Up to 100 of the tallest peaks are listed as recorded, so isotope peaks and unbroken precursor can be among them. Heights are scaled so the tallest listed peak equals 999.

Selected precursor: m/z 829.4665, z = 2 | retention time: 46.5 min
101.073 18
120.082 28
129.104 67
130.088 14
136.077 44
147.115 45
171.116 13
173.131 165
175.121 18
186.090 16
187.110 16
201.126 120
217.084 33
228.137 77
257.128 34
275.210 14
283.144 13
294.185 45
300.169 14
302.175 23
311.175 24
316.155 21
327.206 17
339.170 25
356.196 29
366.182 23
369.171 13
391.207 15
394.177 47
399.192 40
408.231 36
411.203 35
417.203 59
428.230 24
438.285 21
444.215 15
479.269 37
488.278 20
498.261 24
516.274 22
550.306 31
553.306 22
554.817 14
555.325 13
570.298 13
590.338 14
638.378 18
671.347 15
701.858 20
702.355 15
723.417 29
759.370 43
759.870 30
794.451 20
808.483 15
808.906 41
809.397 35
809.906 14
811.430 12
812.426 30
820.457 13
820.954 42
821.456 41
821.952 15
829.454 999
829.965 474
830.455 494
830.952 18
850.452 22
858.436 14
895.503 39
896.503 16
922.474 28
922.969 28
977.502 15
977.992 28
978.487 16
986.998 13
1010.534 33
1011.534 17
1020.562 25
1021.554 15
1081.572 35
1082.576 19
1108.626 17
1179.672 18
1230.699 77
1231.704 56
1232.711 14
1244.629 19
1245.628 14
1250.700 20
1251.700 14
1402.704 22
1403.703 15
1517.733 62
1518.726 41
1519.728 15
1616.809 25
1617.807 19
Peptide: KGNQPLGLSNVAANFK [high]
PTMs: none; Calculated mass: 1656.8948 Da; Error: +14.3 ppm; Explained intensity: 21%; Cleavages seen: 10 of 15; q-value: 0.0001; Species: Leuconostoc gasicomitatum
Assignments: 101.073: immonium Q | 120.082: immonium F | 129.104: y1-H2O | 130.088: y1-NH3 | 147.115: y1 | 257.128: internal AAN | 283.144: b3-NH3 | 294.185: y2 | 300.169: b3 | 356.196: internal NVAA | 391.207: y3-NH3 | 408.231: y3 | 411.203: b4-NH3 | 428.230: b4 | 479.269: y4 | 550.306: y5 | 554.817: b11^2 | 590.338: b12^2 | 638.378: b6 | 808.483: b8 | 820.457: precursor-H2O^2 | 820.954: precursor-NH3^2 | 821.456: precursor-NH3^2+i | 821.952: precursor-NH3^2+2i | 850.452: y8 | 895.503: b9 | 896.503: b9+i | 1020.562: y10 | 1108.626: b11 | 1179.672: b12 | 1230.699: y12 | 1231.704: y12+i | 1232.711: y12+2i | 1250.700: b13 | 1251.700: b13+i

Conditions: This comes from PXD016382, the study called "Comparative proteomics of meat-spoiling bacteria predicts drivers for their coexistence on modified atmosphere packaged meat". Conditions of this sample: material: bacterial cells; medium: meat simulation medium; time: exponential growth phase. Digestion was done with trypsin. Run on Q Exactive HF-X, fragmented with HCD.